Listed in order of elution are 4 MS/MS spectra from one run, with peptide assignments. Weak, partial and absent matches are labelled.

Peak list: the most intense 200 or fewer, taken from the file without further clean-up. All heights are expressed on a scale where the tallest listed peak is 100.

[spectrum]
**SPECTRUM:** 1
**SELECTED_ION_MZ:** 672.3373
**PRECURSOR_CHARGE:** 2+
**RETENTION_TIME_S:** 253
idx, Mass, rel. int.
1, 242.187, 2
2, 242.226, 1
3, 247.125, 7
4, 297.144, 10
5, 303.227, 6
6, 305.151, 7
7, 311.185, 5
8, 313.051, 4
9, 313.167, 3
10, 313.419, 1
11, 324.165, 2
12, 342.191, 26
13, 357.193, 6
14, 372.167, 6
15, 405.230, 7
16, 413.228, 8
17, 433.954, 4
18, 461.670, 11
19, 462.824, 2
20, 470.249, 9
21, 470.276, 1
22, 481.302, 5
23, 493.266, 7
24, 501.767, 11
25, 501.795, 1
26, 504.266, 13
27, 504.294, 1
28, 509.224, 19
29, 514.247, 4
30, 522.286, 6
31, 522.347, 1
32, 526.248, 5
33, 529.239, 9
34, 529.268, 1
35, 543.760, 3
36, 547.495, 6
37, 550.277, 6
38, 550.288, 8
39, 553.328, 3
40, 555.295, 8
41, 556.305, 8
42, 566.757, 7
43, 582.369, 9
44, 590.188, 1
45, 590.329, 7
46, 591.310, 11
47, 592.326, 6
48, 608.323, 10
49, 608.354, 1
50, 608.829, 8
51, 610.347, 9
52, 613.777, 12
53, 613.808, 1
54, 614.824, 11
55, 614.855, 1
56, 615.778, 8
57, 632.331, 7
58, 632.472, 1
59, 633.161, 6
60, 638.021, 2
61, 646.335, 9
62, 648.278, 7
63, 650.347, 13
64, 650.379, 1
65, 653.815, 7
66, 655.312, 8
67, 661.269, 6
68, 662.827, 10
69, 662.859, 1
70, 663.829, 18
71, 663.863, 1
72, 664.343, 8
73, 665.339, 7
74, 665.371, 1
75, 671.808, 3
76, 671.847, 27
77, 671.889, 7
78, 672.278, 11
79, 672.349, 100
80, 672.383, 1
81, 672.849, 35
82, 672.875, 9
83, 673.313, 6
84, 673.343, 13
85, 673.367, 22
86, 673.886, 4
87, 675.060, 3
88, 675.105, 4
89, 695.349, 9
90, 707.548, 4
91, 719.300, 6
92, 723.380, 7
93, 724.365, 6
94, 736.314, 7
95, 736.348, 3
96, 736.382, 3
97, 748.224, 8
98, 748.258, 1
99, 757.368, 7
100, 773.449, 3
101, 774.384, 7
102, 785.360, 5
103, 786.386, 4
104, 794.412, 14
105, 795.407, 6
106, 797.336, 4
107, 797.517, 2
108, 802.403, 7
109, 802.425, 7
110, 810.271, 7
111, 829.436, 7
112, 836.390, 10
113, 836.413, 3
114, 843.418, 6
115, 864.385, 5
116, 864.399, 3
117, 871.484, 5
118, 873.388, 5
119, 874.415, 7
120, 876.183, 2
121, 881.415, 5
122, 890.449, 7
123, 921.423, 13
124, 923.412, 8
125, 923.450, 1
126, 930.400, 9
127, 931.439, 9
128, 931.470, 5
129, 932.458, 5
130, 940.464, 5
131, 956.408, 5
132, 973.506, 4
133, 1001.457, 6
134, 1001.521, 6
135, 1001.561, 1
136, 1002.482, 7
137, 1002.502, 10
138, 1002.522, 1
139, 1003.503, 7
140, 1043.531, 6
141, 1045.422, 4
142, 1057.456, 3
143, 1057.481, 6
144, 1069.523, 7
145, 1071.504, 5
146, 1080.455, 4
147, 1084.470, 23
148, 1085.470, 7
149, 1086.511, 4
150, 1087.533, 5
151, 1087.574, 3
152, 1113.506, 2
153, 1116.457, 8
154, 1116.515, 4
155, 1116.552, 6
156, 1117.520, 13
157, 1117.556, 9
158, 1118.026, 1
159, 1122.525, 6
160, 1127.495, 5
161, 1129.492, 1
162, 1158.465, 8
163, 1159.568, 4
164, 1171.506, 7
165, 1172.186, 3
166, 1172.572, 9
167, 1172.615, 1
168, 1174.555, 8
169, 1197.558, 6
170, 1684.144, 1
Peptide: (cam)-AVNAHADQGYIK
ID confidence: 0.35
Peak labels:
ion	m/z
y5	608.35
y6	723.38
y7	794.41
y8	931.47
y9	1002.50
y9++	501.77
y10	1116.55
y11++	608.32
b5	550.28
b7	736.35
b8	864.39
b9	921.42
b10	1084.47
b11	1197.56
y2-H2O	242.19
y5-NH3	591.31
b3-H2O	324.17
b7-NH3	719.30
a8	836.41
precursor-NH3++	663.83
y11++ M+1	608.83
y9 M+1	1003.50
b10 M+1	1085.47

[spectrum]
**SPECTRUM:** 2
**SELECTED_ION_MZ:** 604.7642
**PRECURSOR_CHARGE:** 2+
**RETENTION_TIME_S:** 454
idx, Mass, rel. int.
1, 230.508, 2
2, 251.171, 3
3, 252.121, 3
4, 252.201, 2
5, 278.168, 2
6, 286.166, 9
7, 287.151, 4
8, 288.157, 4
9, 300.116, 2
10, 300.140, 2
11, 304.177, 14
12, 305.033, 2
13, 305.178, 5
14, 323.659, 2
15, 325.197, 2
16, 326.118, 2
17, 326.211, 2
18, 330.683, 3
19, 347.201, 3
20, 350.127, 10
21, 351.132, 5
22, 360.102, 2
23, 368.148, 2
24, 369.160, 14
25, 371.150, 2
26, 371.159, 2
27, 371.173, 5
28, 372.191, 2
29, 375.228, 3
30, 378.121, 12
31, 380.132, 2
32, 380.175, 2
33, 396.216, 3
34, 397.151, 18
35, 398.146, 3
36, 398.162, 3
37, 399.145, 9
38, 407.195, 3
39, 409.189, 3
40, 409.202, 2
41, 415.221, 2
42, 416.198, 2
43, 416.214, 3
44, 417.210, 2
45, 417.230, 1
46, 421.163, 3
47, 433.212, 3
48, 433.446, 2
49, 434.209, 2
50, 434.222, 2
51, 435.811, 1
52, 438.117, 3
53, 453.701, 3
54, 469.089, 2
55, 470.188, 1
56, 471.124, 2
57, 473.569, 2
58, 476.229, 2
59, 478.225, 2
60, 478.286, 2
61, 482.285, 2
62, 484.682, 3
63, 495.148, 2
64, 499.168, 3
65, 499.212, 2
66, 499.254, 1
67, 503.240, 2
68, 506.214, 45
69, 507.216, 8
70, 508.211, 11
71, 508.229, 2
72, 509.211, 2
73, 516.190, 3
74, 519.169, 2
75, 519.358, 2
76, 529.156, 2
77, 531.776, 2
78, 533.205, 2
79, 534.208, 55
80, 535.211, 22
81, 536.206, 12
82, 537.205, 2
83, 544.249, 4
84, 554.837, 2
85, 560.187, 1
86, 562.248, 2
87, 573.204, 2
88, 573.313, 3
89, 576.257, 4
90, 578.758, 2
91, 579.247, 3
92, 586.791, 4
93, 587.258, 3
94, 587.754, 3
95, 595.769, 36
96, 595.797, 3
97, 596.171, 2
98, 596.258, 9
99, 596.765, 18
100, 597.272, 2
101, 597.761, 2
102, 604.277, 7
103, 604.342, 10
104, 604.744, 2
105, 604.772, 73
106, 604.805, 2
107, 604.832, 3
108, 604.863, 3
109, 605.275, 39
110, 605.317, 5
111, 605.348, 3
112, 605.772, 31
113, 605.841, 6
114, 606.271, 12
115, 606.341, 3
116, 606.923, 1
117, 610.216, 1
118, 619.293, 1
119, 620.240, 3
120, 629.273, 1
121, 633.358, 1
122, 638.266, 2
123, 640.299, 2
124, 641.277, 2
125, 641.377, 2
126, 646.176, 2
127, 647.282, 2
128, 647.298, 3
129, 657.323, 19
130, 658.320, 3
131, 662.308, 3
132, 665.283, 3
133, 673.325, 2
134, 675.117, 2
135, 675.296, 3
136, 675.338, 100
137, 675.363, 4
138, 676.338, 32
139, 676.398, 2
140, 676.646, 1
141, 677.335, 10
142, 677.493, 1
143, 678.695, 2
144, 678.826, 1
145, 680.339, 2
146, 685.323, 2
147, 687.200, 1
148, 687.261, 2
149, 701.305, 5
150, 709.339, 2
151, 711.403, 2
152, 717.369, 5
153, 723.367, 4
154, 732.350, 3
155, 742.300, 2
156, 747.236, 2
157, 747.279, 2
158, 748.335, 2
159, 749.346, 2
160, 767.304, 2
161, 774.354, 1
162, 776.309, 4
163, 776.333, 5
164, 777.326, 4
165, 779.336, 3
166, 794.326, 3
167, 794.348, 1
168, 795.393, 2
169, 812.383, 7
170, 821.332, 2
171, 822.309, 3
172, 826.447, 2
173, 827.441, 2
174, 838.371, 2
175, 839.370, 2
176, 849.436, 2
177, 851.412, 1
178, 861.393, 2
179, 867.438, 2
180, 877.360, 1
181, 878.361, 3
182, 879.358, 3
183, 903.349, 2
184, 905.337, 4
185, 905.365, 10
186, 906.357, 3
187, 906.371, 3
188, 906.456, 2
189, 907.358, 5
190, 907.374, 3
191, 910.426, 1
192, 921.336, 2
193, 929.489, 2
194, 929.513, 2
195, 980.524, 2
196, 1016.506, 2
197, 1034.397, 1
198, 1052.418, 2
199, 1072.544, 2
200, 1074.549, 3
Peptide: unassigned

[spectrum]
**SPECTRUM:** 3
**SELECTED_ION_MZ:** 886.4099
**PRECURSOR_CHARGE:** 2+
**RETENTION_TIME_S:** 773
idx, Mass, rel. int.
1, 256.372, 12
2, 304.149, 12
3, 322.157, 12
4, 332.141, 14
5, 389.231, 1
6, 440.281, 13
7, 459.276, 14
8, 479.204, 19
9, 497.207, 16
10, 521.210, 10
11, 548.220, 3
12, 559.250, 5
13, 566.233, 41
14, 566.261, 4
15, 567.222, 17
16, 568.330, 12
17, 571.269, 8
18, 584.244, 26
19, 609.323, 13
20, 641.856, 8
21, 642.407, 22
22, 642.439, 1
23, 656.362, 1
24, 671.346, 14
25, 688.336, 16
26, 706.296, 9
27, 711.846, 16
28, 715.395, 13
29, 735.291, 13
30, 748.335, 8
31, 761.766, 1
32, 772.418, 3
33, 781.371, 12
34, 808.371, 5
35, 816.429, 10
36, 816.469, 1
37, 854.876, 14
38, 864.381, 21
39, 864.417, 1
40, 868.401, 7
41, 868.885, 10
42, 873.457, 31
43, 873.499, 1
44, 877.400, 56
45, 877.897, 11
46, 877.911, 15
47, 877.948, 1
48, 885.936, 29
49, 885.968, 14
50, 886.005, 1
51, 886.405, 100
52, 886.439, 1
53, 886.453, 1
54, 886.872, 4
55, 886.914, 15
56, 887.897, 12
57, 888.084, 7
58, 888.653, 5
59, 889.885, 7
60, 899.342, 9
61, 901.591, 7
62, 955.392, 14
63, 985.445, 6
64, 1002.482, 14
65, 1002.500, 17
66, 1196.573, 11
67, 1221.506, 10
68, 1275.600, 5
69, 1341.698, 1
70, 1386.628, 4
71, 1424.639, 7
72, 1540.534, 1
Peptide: (cam)-EYFSWEGTFQHVGK
ID confidence: 0.70
Peak labels:
ion	m/z
y5	568.33
y6	715.40
y7	816.43
y8	873.46
y9	1002.50
y11	1275.60
y12++	711.85
b3	497.21
b4	584.24
b6	899.34
b4-H2O	566.23
precursor-H2O++	877.40
precursor++	886.41
precursor-H2O++ M+1	877.90

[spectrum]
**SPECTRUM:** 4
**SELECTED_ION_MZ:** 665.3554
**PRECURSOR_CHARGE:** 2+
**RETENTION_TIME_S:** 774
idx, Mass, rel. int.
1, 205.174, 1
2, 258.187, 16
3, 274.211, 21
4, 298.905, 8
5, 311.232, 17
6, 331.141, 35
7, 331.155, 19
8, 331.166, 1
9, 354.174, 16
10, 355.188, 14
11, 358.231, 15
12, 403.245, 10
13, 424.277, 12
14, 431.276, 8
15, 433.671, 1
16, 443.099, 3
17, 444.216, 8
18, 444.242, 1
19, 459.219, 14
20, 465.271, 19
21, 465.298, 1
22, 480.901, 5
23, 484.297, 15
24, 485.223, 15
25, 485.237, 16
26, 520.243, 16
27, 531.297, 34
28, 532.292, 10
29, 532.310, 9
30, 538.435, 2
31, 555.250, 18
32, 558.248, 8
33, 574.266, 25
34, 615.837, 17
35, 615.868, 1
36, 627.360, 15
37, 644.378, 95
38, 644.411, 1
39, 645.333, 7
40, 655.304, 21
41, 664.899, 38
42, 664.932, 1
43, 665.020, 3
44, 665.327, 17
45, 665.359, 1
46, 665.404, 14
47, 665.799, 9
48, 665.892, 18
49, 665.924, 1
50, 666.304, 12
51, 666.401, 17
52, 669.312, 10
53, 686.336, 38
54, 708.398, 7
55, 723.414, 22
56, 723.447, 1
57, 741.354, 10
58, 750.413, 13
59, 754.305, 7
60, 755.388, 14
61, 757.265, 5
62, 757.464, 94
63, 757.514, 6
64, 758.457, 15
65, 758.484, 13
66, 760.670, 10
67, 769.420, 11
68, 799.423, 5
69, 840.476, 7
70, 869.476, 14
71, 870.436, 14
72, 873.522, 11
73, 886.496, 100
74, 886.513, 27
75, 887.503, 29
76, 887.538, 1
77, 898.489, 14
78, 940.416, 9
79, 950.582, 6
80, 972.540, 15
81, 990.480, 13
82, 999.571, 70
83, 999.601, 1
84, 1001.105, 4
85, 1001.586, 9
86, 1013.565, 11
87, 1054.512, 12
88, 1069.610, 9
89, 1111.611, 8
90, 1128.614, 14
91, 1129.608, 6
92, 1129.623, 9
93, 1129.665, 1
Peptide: (cam)-GSELELLQEVR
ID confidence: 0.60
Not ruled out: GSE(cam)LELLQEVR (0.05)
These differ only in where the modification sits.
Peak labels for the leading candidate:
ion	m/z
y4	531.30
y5	644.38
y6	757.46
y7	886.50
y8	999.57
y9	1128.61
b4	444.22
b6	686.34
b7	799.42
y5-NH3	627.36
y7-NH3	869.48
y9-NH3	1111.61
b5-H2O	555.25
precursor++	665.36
y7 M+1	887.50
y9 M+1	1129.61
y9 M+1	1129.62

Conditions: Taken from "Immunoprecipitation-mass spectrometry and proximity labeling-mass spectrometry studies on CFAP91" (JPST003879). The sample material stems from Mus musculus. Sample details: method: nanoLC-MS/MS, timsTOF Pro. Proteolysis: trypsin.